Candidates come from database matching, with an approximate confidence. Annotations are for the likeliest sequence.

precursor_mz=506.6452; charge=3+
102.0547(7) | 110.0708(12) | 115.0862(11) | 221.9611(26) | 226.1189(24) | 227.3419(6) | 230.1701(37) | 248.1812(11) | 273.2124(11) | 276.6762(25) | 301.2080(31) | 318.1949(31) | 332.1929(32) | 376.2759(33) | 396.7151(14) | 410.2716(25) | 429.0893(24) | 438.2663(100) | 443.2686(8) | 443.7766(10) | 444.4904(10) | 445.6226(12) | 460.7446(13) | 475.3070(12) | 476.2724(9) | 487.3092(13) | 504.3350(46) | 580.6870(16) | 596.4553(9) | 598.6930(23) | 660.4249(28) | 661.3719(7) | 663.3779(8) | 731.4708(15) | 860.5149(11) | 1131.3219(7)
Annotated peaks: [(376.2759, "y1"), (504.3350, "y2"), (860.5149, "y5"), (301.2080, "b1"), (273.2124, "a1"), (102.0547, "immonium E"), (230.1701, "whole tag")]
Proposed peptides:
1. (tmt)-AMILAERQK(tmt) 0.99
PTMs: a TMT 6/10/11-plex tag on the N-terminus and a TMT 6/10/11-plex tag on K9
Monoisotopic mass: 1516.9165 Da
Error: -1.8 ppm
Bond coverage: 4 of 8
Neutral mass: 1516.914 Da

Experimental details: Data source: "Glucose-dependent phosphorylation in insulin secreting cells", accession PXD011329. In terms of species, the sample is from Rattus norvegicus. Conditions of this sample: strain: INS-1E; material: cell lysate; medium: Krebs-Ringer bicarbonate HEPES buffer; multiplexed conditions: high glucose 16.7 mM and low glucose 2.5 mM at 5, 30 and 60 min. The digestion used trypsin. Analysis was carried out on LTQ Orbitrap Elite.